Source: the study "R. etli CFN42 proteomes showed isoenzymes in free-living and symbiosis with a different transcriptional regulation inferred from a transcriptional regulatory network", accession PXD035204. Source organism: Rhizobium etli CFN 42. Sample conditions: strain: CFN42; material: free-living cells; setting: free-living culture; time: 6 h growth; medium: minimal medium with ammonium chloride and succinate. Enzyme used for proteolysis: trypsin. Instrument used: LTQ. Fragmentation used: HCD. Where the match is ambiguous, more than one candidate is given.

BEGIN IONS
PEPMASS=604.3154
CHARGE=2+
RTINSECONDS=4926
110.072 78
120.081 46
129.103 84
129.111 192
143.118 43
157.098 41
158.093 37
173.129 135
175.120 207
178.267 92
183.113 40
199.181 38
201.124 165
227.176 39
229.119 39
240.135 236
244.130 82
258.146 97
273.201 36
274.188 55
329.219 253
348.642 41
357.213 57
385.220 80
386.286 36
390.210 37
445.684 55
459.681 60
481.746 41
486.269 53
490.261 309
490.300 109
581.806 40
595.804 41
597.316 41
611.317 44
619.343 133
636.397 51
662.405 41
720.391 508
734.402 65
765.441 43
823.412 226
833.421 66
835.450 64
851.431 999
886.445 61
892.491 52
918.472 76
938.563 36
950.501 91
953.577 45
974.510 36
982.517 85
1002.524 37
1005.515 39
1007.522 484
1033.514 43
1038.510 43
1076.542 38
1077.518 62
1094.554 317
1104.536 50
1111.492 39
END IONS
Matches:
1. IDRPEFQFR 0.99
Modifications: none
Elemental formula: C55H82N16O15
Calculated monoisotopic mass: 1206.6146 Da
Mass error: +1.4 ppm
Backbone bonds with an ion: 5 of 8
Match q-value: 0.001
Residues whose order the peaks leave open: I1-D2, P4-E5, F6-Q7
Peak identities: {"120.08": "imm(F)", "158.09": "y1-NH3+", "175.12": "y1+", "201.12": "a2+", "229.12": "b2+", "385.22": "b3+", "481.75": "y7-NH3++", "490.26": "y7++", "595.80": "prec-NH3++", "597.32": "y4+", "611.32": "b5+", "823.41": "y6+", "886.45": "b7+", "1005.52": "a8+", "1033.51": "b8+", "1077.52": "y8-NH3+"}
Probable second peptide in the scan: LSGVMTETTIR, 2+, precursor 604.32. Ions: b3+ 258.15, b4+ 357.21, y4+ 490.30, y5+ 619.34, y6+ 720.39, y7+ 851.43, y8+ 950.50, y9+ 1007.52, y10+ 1094.55